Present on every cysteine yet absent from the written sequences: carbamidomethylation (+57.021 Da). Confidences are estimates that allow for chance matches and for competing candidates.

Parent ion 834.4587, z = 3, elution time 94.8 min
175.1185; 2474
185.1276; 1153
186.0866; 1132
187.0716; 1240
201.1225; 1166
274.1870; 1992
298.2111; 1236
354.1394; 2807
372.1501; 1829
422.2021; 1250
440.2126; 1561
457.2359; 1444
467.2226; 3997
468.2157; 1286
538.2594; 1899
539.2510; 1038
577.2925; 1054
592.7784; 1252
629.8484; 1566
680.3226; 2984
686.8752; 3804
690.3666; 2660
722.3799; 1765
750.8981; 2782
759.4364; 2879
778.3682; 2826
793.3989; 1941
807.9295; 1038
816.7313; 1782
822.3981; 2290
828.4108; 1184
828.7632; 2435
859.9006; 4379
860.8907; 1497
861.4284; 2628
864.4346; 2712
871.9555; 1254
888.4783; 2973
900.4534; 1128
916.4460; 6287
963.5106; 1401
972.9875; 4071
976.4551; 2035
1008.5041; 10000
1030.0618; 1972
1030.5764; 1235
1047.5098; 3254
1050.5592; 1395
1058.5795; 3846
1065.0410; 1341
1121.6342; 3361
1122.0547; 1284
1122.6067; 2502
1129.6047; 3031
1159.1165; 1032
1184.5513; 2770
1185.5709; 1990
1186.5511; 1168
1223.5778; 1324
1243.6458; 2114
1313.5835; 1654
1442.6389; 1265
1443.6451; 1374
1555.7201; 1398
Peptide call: ALEEPIRQIAHNAGLEGSVIVER (fairly confident)
Modified residues: none; Molecular formula: C108H181N33O35; Calculated mass: 2500.3398 Da; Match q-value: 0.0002; Source protein: Chaperonin GroEL (groEL, A0ABM5LTA9); Neutral mass: 2500.354 Da
Peak identities:
ion	m/z
y10+	1058.5795
b12++	686.8752
b10+	1121.6342
y11+	1129.6047
y8+	888.4783
y7+	759.4364
b14++	750.8981
y1+	175.1185
precursor-NH3+++	828.7632
y12+	1243.6458
y19++	1030.0618
b13++	722.3799
b11++	629.8484
b16++	871.9555
b2+	185.1276
y21++	1159.1165

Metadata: Organism: Bacillus atrophaeus ATCC 9372. Recorded for this sample: strain: ATCC 9372; material: spores; extract: SDS-PAGE single band, trypsin digest. Digestion protease: trypsin. Measurements were performed with Q Exactive HF as the instrument.